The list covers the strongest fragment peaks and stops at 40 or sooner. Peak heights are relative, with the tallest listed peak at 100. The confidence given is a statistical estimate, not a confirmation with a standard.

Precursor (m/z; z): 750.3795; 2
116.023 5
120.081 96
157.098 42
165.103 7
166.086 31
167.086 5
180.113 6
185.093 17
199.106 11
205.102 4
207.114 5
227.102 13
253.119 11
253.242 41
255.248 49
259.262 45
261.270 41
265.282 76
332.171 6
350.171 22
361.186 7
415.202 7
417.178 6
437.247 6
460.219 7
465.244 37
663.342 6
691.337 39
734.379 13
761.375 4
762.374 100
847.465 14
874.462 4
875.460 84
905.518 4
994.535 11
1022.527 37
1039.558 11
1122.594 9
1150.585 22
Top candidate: [TMTpro]-C[Carbamidomethyl]PEALFQPSF
Confidence: 0.50
Other possibilities: [TMTpro]-C[Carbamidomethyl]PEAIFQPSF [0.50]
The sequence fits with Ile and with Leu.
Peak identities under the best match:
120.081: imm F
157.098: PS-28 internal
166.086: y1
185.093: PS internal
199.106: PE-28 internal
227.102: PE internal
253.119: y2
350.171: y3
437.247: a1
460.219: y4-18
465.244: b1
663.342: a3
691.337: b3
734.379: a4
762.374: b4
847.465: a5
875.460: b5
994.535: a6
1022.527: b6
1122.594: a7
1150.585: b7

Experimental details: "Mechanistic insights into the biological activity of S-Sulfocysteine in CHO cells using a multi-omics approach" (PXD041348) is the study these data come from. The sample under study is from Cricetulus griseus. Experimental condition: run type: fraction series; strain: CHO-K1 GS; material: cells; extract: tryptic peptides, high pH reversed-phase fraction; fraction: fraction 3. Digestion protease: trypsin. Acquisition instrument: timsTOF Pro.